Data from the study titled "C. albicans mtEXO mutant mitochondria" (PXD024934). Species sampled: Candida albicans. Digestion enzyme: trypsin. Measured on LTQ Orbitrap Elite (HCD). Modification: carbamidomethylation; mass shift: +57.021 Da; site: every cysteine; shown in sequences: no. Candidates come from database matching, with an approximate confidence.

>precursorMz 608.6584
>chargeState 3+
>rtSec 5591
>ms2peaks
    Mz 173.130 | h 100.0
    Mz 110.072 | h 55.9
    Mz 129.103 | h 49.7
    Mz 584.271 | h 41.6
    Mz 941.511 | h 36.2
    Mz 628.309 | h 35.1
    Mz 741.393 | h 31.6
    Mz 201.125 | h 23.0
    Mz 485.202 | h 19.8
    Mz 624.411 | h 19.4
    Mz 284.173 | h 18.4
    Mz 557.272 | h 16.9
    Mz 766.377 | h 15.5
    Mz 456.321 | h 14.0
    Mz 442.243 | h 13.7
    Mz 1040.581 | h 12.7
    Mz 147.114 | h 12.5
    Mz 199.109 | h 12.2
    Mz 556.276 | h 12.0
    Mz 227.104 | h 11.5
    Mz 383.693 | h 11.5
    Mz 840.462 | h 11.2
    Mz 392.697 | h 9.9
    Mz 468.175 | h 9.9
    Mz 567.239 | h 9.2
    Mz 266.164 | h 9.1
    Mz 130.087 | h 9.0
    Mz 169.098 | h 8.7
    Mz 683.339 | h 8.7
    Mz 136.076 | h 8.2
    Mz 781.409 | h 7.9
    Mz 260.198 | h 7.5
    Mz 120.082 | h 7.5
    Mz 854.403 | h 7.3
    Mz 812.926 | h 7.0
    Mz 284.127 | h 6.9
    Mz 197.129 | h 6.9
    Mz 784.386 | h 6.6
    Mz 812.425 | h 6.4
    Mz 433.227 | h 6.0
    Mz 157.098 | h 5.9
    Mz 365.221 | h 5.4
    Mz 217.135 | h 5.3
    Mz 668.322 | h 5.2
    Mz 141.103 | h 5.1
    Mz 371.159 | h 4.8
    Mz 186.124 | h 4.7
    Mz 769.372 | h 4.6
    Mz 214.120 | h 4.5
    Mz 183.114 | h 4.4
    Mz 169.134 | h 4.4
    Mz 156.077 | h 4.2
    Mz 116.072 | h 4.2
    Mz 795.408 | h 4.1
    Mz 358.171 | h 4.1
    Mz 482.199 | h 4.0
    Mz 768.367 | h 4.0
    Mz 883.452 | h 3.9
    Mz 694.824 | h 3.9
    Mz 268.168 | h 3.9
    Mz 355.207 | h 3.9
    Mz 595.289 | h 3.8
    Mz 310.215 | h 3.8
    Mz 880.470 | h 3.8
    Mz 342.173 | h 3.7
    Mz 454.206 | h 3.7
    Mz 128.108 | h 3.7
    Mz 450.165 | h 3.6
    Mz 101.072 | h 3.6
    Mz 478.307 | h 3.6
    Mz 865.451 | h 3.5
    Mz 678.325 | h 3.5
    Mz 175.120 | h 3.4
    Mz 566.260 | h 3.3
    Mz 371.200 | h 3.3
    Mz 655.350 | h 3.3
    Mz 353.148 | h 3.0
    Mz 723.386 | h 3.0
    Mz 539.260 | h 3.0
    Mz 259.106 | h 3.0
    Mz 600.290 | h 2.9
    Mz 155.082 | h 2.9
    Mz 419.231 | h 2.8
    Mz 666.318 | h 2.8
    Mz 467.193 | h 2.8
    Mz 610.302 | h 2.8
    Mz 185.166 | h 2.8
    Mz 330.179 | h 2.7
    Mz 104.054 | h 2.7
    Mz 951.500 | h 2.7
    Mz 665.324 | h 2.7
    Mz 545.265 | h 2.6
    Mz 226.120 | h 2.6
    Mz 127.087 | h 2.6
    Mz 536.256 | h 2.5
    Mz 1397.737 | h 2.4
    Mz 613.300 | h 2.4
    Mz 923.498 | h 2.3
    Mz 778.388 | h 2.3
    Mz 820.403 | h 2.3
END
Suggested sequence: SLPEGSNVVTVLADSAHK - 99%
Modifications: none
Molecular formula: C78H130N22O28
Calculated mass: 1822.9425 Da
Matched intensity: 66%
Bonds covered: 11 of 17
From protein: Cysteine synthase 1 (CAALFM_C704210CA, A0A1D8PRJ1)
Location: 317-334
Observed mass: 1822.953 Da
Identified fragments:
immonium H 110.072
y1-H2O+ 129.103
y1-NH3+ 130.087
y1+ 147.114
a2+ 173.130
b2-H2O+ 183.114
internal NV-CO 186.124
internal PE-CO 199.109
b2+ 201.125
internal NV 214.120
internal PE 227.104
internal GSN 259.106
y2-H2O+ 266.164
internal PEG 284.127
y2+ 284.173
internal GSNV 358.171
internal PEGS 371.159
y7++ 371.200
y4+ 442.243
internal PEGSN 485.202
y5-H2O+ 539.260
y5+ 557.272
internal PEGSNV 584.271
y6-H2O+ 610.302
y6+ 628.309
y7-H2O+ 723.386
y7+ 741.393
b8-H2O+ 766.377
b8+ 784.386
y16++ 812.425
y16++ M+1 812.926
y8+ 840.462
b9-H2O+ 865.451
b9+ 883.452
y9-H2O+ 923.498
y9+ 941.511
y10+ 1040.581
y14+ 1397.737